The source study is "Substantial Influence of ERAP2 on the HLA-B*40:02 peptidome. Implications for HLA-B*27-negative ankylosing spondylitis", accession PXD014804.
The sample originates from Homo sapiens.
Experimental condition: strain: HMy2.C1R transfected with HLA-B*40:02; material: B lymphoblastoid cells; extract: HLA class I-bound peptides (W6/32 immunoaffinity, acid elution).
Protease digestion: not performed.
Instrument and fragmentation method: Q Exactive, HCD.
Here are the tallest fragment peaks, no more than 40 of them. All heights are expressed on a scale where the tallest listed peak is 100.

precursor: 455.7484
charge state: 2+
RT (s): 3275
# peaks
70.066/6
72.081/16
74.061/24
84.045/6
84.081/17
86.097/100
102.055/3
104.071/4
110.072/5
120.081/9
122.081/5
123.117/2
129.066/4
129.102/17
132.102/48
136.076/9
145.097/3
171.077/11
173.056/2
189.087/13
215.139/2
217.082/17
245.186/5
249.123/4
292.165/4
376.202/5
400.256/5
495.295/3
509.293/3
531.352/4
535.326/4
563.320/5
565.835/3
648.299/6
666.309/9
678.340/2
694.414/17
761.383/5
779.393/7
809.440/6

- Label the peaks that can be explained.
  74.06 = a1, 84.08 = imm(K-NH3), 86.10 = imm(L/I), 132.10 = y1, 136.08 = imm(Y), 189.09 = a2, 215.14 = int(TL), 217.08 = b2, 245.19 = y2, 292.17 = int(YK), 400.26 = int(KGTL), 531.35 = y5, 648.30 = b6-H2O, 666.31 = b6, 694.41 = y6, 761.38 = b7-H2O, 779.39 = b7, 809.44 = y7

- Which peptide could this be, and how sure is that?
  TDYKGTLL
Posterior probability: 99%